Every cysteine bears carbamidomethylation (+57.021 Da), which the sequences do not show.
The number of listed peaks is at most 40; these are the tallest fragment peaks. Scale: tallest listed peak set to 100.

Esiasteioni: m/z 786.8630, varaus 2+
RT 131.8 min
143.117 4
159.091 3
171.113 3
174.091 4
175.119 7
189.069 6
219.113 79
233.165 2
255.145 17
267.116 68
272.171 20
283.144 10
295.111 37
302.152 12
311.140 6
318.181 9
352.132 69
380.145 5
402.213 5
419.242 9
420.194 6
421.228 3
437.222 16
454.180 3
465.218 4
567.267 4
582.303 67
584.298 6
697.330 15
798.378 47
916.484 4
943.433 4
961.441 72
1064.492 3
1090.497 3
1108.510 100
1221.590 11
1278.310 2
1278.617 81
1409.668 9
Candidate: YMGLFYTDYFPR, almost certain, 99%
PTMs: none
Elemental formula: C77H101N15O19S
Mass error: -0.3 ppm
Matched intensity: 85%
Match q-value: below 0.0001
Precursor neutral mass: 1571.711 Da
Fragment ions:
- 143.12: int GL-CO
- 171.11: int GL
- 175.12: y1
- 189.07: int MG
- 255.15: y2-NH3
- 267.12: a2
- 272.17: y2
- 283.14: int FY-CO
- 295.11: b2
- 302.15: int MGL
- 311.14: int FY
- 318.18: int GLF
- 352.13: b3
- 380.15: int YTD
- 402.21: y3-NH3
- 419.24: y3
- 437.22: a4
- 465.22: b4
- 582.30: y4
- 697.33: y5
- 798.38: y6
- 943.43: y7-H2O
- 961.44: y7
- 1090.50: y8-H2O
- 1108.51: y8
- 1221.59: y9
- 1278.62: y10

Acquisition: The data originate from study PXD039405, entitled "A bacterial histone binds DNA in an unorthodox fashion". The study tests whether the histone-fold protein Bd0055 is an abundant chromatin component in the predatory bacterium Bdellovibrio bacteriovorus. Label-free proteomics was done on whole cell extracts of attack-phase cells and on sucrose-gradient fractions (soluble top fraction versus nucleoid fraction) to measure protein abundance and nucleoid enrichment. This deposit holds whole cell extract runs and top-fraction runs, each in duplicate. Sample details: organism: Bdellovibrio bacteriovorus; material: cells; extract: whole cell extract; method: Q Exactive, HCD, 120 min gradient. Proteolysis: trypsin. Fragmentation type: HCD.